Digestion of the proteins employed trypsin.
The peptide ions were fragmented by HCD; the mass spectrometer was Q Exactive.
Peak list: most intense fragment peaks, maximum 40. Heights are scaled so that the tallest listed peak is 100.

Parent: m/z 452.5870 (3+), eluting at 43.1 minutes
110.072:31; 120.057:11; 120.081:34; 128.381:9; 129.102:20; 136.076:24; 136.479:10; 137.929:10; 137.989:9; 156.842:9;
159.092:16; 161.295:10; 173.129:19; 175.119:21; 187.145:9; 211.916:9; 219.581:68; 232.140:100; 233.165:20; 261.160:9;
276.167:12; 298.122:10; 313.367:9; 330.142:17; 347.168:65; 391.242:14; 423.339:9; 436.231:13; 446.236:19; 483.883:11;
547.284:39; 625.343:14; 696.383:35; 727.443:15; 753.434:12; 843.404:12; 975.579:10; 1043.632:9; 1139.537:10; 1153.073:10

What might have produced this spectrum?
LFLHGGAITVN[Deamidated]GR, probability 0.99

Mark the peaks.
110.072 H immonium, 120.081 F immonium, 175.119 y1, 232.140 y2, 233.165 a2, 261.160 b2, 330.142 y3-NH3, 347.168 y3, 446.236 y4, 547.284 y5, 625.343 b6, 696.383 b7

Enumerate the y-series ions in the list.
y1, y2, y3, y4 and y5.

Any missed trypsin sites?
None present.

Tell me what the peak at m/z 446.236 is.
Peak at m/z 446.236, assigned y4: the last 4 residues (VNGR), charge 1+.

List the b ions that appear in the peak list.
b2, b6 and b7.